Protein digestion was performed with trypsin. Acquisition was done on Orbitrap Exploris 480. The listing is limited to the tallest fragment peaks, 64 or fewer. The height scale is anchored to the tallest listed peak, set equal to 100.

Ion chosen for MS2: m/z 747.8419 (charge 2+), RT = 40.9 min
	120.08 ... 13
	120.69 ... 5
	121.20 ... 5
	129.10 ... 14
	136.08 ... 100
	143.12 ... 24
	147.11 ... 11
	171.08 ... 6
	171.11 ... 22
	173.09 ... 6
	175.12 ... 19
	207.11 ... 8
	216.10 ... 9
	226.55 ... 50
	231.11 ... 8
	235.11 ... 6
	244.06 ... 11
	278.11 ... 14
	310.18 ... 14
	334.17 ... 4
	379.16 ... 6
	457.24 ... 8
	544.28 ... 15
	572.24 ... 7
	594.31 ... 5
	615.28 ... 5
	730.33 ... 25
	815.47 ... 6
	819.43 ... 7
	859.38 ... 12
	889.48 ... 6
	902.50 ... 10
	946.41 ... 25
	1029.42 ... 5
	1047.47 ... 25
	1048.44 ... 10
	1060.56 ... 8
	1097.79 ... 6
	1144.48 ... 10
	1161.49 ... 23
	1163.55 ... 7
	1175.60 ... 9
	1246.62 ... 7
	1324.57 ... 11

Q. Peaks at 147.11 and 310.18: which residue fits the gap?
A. The step is 163.07; tyrosine (Y) has residue mass 163.06 and matches it.

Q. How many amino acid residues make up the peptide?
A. 13 amino acid residues.

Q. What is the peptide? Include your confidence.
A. VAYNTSEGESFYK
How sure: 99%

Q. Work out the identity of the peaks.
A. y1 at 147.11, y2 at 310.18, y3 at 457.24, y4 at 544.28, y6 at 730.33, y7 at 859.38, y8 at 946.41, y9 at 1047.47, y10 at 1161.49, y11 at 1324.57, b2 at 171.11, y1-H2O at 129.10, y10-NH3 at 1144.48, y10-H2O++ at 572.24, a2 at 143.12, internal-AY-CO at 207.11, internal-NT at 216.10, internal-AY at 235.11, internal-YN at 278.11, internal-YNT at 379.16, immonium F at 120.08, immonium Y at 136.08

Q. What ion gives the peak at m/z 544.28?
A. The peak at m/z 544.28 is the ion y4, which here means the last 4 residues (SFYK), charge 1+.

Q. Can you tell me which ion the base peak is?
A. m/z 136.08 is due to immonium Y, that is, the immonium ion of tyrosine.

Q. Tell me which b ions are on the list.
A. b2.